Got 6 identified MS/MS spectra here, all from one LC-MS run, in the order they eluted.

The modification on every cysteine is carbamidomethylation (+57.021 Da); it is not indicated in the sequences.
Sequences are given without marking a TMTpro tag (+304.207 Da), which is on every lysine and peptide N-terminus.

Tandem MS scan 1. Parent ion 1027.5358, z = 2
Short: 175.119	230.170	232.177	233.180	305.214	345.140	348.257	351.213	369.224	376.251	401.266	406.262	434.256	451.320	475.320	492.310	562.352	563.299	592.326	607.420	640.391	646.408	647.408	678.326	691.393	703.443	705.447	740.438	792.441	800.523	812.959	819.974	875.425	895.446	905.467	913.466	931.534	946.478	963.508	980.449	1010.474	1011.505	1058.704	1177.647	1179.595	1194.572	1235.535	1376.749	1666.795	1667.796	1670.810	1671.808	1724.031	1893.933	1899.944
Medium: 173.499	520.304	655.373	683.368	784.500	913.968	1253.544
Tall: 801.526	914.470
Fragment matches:
| m/z | ion |
|---|---|
| 801.53 | y4 |
| 1253.54 | b10 |
| 784.50 | y4-17 |
| 406.26 | a1 |
| 678.33 | b3 |
| 305.21 | cleaved tag |
| 451.32 | y1 |
| 434.26 | b1 |
| 351.21 | int PPR |
| 980.45 | b7 |
| 1235.54 | b10-18 |
| 1376.75 | y11 |
| 607.42 | y2 |
| 563.30 | b2 |
Candidate: EEDSSAGTGDPPRK
Conf.: 99%
Other possibilities: none found

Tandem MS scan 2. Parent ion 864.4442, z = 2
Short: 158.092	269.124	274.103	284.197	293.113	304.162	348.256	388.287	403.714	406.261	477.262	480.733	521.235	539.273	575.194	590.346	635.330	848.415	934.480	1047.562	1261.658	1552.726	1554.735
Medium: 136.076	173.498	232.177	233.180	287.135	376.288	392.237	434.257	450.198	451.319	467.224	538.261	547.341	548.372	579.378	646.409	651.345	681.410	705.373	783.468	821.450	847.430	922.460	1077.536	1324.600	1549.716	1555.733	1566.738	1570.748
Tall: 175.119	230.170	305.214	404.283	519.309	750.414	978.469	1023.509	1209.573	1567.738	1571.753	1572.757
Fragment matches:
| m/z | ion |
|---|---|
| 750.41 | y6 |
| 1023.51 | y9 |
| 175.12 | y1 |
| 1209.57 | y11 |
| 305.21 | cleaved tag |
| 404.28 | b1 |
| 978.47 | b7 |
| 519.31 | b2 |
| 705.37 | b4 |
| 1324.60 | y12 |
| 376.29 | a1 |
| 847.43 | y7-18 |
| 1077.54 | b8 |
| 467.22 | y3 |
| 450.20 | y3-17 |
| 136.08 | imm Y |
| 287.14 | y2-17 |
| 538.26 | y4 |
| 651.35 | y5 |
| 922.46 | y8 |
| 158.09 | y1-17 |
| 293.11 | int YE |
| 521.24 | y4-17 |
| 304.16 | y2 |
| 590.35 | b3 |
| 274.10 | int DTG |
| 1261.66 | b10 |
| 284.20 | int VLA |
| 848.42 | y7-17 |
Candidate: VDADTGDVLAYER
Conf.: 99%
Other possibilities: none found

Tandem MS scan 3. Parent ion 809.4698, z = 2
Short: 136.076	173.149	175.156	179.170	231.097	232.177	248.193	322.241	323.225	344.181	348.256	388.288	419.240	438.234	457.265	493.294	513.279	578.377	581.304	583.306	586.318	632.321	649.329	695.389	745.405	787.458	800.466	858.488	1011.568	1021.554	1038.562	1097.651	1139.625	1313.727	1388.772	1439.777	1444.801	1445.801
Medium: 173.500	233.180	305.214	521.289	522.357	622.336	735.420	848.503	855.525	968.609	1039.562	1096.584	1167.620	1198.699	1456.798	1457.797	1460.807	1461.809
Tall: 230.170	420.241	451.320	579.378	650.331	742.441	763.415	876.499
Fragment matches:
| m/z | ion |
|---|---|
| 763.42 | b4 |
| 876.50 | b5 |
| 650.33 | b3 |
| 742.44 | y4 |
| 579.38 | y3 |
| 420.24 | b1 |
| 451.32 | y1 |
| 1039.56 | b6 |
| 855.53 | y5 |
| 522.36 | y2 |
| 305.21 | cleaved tag |
| 735.42 | a4 |
| 521.29 | b2 |
| 1096.58 | b7 |
| 622.34 | a3 |
| 848.50 | a5 |
| 1167.62 | b8 |
| 968.61 | y6 |
| 1198.70 | y8 |
| 344.18 | int TEL |
| 1011.57 | a6 |
| 1097.65 | y7 |
| 231.10 | int TE |
| 800.47 | precursor-18^2+ |
| 632.32 | b3-18 |
| 493.29 | a2 |
| 745.41 | b4-18 |
| 858.49 | b5-18 |
| 1021.55 | b6-18 |
| 457.27 | int TELI |
| 1139.63 | a8 |
| 136.08 | imm Y |
Candidate: DTELIYGAK
Conf.: 99%
Other possibilities: none found

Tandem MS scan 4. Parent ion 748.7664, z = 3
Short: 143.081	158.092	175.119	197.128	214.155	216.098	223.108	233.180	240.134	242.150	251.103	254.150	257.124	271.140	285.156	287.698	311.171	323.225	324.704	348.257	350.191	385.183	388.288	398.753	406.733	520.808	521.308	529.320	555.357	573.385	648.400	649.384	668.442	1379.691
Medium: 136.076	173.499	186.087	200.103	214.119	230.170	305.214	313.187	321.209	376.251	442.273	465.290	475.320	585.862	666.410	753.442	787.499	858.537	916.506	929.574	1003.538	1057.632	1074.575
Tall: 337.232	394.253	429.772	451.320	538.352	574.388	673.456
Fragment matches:
| m/z | ion |
|---|---|
| 574.39 | b3 |
| 673.46 | b4 |
| 538.35 | y2 |
| 451.32 | y1 |
| 753.44 | y4 |
| 475.32 | b2 |
| 214.12 | int VN |
| 787.50 | b5 |
| 929.57 | b7 |
| 858.54 | b6 |
| 1003.54 | y6 |
| 666.41 | y3 |
| 376.25 | b1 |
| 305.21 | cleaved tag |
| 313.19 | int VVN |
| 136.08 | imm Y |
| 186.09 | int NA |
| 916.51 | y5 |
| 200.10 | int AQ |
| 1074.58 | y7 |
| 1057.63 | b8 |
| 649.38 | y3-17 |
| 223.11 | int SY-28 |
| 242.15 | int QL |
| 257.12 | int NAA |
| 214.16 | int QL-28 |
| 271.14 | int AAQ |
| 158.09 | int NA-28 |
| 285.16 | int VNA |
| 251.10 | int SY |
| 348.26 | a1 |
| 385.18 | int NAAQ |
| 143.08 | int AA |
| 216.10 | int SQ |
| 648.40 | y3-18 |
| 324.70 | y3-18^2+ |
Candidate: AVVVNAAQLASYSQSK
Conf.: 99%
Other possibilities: none found

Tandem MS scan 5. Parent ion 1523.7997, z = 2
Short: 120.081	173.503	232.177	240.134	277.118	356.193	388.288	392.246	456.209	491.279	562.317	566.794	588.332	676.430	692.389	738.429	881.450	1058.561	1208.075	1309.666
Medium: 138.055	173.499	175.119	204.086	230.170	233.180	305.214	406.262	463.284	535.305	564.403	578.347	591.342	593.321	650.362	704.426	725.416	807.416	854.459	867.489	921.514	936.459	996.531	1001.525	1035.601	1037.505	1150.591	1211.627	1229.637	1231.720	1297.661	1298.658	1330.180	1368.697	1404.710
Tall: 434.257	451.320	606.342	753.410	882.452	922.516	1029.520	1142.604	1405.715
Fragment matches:
| m/z | ion |
|---|---|
| 1405.72 | b10-17 |
| 451.32 | y1 |
| 305.21 | cleaved tag |
| 591.34 | b3 |
| 564.40 | y2 |
| 704.43 | b4 |
| 996.53 | b6 |
| 867.49 | b5 |
| 463.28 | b2 |
| 676.43 | a4 |
| 1309.67 | b9 |
| 120.08 | imm F |
Candidate: GTQLYEANQLLQFENNAEDLK
Conf.: 85%
Other possibilities: other, 15%

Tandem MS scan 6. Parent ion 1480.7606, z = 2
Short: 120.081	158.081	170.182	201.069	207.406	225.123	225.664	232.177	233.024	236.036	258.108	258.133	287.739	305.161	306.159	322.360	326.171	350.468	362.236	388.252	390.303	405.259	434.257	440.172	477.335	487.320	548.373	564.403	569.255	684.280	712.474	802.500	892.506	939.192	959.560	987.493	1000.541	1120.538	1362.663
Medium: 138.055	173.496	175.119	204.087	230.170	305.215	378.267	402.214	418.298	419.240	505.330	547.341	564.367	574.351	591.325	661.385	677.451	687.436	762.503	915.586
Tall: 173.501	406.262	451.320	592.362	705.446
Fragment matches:
| m/z | ion |
|---|---|
| 592.36 | b3 |
| 406.26 | b1 |
| 705.45 | b4 |
| 591.33 | y5 |
| 505.33 | b2 |
| 677.45 | a4 |
| 305.22 | cleaved tag |
| 687.44 | b4-18 |
| 574.35 | b3-18 |
| 175.12 | y1 |
| 419.24 | y3 |
| 402.21 | y3-17 |
| 915.59 | b6 |
| 378.27 | a1 |
| 564.37 | a3 |
| 1120.54 | y11 |
| 487.32 | b2-18 |
| 1362.66 | y13 |
| 802.50 | b5 |
| 477.34 | a2 |
| 305.16 | y2-17 |
| 569.26 | int PDLGAD |
| 326.17 | int LPD |
| 120.08 | imm F |
Candidate: TVSLPLPDLGADDLEGNVGSDATPFR
Conf.: 90%
Other possibilities: none found

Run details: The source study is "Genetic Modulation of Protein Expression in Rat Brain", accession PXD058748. The specimen is from Rattus norvegicus. Experimental condition: material: whole brain. The protease here was trypsin. Spectra were acquired by HCD fragmentation; the instrument was Orbitrap Fusion.